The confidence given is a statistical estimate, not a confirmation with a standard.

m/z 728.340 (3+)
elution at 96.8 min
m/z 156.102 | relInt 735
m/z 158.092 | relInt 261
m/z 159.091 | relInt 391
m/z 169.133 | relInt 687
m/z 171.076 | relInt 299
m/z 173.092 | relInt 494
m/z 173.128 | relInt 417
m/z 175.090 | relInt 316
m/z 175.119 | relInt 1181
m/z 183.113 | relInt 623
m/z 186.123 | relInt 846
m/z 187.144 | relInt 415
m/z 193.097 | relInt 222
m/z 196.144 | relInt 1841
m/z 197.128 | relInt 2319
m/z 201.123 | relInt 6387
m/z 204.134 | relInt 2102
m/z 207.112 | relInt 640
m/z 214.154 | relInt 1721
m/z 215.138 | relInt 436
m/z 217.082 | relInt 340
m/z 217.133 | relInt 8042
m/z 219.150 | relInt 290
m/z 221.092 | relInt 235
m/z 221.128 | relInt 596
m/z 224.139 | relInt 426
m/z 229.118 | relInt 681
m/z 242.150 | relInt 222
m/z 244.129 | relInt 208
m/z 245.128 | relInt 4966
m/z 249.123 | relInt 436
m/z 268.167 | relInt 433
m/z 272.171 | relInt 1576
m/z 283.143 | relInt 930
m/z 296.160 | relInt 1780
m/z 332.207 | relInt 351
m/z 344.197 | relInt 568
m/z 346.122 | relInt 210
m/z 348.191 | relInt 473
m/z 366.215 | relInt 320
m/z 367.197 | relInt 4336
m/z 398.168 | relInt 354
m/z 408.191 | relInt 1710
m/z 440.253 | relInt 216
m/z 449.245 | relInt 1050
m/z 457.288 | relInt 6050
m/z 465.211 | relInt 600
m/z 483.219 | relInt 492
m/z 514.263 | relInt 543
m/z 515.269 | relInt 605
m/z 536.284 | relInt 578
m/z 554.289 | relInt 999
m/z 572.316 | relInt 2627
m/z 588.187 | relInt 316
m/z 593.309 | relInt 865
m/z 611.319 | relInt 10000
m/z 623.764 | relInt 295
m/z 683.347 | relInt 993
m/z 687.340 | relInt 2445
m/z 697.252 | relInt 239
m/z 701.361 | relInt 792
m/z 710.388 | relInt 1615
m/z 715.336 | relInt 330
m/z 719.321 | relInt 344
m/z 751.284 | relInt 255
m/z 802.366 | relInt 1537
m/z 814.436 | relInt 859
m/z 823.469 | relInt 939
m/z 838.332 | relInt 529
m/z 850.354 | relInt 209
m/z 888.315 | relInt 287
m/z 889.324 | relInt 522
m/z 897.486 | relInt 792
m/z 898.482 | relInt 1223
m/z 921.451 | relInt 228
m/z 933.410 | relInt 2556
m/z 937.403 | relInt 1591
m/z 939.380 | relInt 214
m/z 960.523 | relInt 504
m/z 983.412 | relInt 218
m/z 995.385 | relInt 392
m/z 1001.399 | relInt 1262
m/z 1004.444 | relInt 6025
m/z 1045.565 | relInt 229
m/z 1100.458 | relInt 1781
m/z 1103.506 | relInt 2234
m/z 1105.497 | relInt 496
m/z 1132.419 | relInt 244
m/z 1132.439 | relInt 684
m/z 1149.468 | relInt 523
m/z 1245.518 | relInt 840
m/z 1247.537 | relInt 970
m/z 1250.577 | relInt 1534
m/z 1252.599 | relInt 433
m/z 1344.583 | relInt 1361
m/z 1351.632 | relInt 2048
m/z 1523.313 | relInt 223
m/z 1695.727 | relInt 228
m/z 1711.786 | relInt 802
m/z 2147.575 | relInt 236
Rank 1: DIPFYSMCEHHLVPFYGK
Confidence: 0.90
PTMs: none; Calculated monoisotopic mass: 2182.0016 Da; Matched intensity: 27%; Cleavages seen: 8 of 17; From protein: GTP cyclohydrolase 1 (folE, A0A0B6AX44); Residues: 71-88; Taxon: Priestia megaterium; Neutral mass: 2181.998 Da; Order not fixed by the main ion series: D1-I2, P3-H10, G17-K18
Ions assigned: 186.123 = y2-H2O, 201.123 = a2, 204.134 = y2, 229.118 = b2, 249.123 = y4-NH3++, 344.197 = internal-VPF, 367.197 = y3, 398.168 = internal-FYS, 408.191 = internal-PFY, 465.211 = internal-PFYG, 514.263 = y4, 611.319 = y5, 710.388 = y6, 823.469 = y7, 939.380 = b8-H2O, 960.523 = y8

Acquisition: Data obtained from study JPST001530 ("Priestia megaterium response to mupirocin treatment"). The sample was taken from Priestia megaterium NBRC 15308 = ATCC 14581. The sample: strain: NBRC 15308 (ATCC 14581). The sample was digested using trypsin. Instrument: Q Exactive.